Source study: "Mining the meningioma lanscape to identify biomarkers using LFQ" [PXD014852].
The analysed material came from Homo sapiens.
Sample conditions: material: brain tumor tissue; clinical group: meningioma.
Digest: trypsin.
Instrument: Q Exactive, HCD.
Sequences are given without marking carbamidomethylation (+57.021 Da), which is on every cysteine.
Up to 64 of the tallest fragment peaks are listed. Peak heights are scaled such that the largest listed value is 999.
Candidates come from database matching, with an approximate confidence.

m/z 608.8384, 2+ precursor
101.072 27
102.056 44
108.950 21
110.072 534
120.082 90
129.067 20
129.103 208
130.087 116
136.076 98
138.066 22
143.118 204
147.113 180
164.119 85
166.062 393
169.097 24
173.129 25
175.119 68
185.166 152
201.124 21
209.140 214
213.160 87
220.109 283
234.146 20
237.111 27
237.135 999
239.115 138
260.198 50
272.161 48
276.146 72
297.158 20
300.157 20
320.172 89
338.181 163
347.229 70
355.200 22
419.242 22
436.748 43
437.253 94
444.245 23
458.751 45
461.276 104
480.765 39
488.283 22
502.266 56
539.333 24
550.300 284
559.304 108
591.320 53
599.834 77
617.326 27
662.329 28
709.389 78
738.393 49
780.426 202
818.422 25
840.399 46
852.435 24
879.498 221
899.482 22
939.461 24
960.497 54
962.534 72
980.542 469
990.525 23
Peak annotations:
147.113: y1 +K
260.198: y2 +I
347.229: y3 +S
461.276: y4 +N
709.389: y6 +TF
355.200: y6^2
780.426: y7 +A
879.498: y8 +V
980.542: y9 +T
559.304: y10^2 +H
237.135: b2 +VH
338.181: b3 +T
437.253: b4 +V
129.103: y1-H2O
130.087: y1-NH3
444.245: y4-NH3
962.534: y9-H2O
550.300: y10-H2O^2
320.172: b3-H2O
419.242: b4-H2O
591.320: b6-H2O
738.393: b7-H2O
852.435: b8-H2O
939.461: b9-H2O
209.140: a2
599.834: prec-H2O^2
173.129: int. TV-CO
201.124: int. TV
239.115: int. HT
272.161: int. TVA
110.072: imm. H
120.082: imm. F
Leading candidate: VHTVATFNSIK, 0.99
Mods: none
Calculated monoisotopic mass: 1215.6612 Da
Cleavages seen: 9 of 10
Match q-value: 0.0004
Taxon: Homo sapiens
Neutral mass: 1215.662 Da
Cleavage: one end was not made by the enzyme